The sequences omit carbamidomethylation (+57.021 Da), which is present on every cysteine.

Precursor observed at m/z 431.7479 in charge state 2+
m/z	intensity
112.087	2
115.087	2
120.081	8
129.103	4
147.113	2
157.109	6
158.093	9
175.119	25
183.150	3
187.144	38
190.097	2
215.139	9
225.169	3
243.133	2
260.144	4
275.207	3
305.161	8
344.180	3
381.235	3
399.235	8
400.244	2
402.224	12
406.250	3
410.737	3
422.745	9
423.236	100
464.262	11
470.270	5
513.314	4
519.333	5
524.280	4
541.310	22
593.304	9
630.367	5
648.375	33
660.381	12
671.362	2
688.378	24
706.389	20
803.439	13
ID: RLEAAFR
Reliability: confident
Modified residues: none | Chemical formula: C38H63N13O10 | Precursor mass error: -1.0 ppm | Share of listed intensity explained: 68% | Backbone bonds with an ion: 6 of 6 | Precursor neutral mass: 861.481 Da
Explained peaks: 423.236 (precursor-NH3(2+)) | 175.119 (y1) | 688.378 (b6) | 541.310 (b5) | 706.389 (y6) | 660.381 (a6) | 464.262 (y4) | 593.304 (y5) | 158.093 (y1-NH3) | 215.139 (internal LE-CO) | 422.745 (precursor-H2O(2+)) | 305.161 (y2-NH3) | 399.235 (b3) | 120.081 (immonium F) | 157.109 (y1-H2O) | 470.270 (b4) | 524.280 (b5-NH3) | 513.314 (a5) | 112.087 (immonium R-NH3) | 243.133 (internal LE)

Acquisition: The sample: run type: standard. Fragmentation = HCD. Source: synthetic peptides.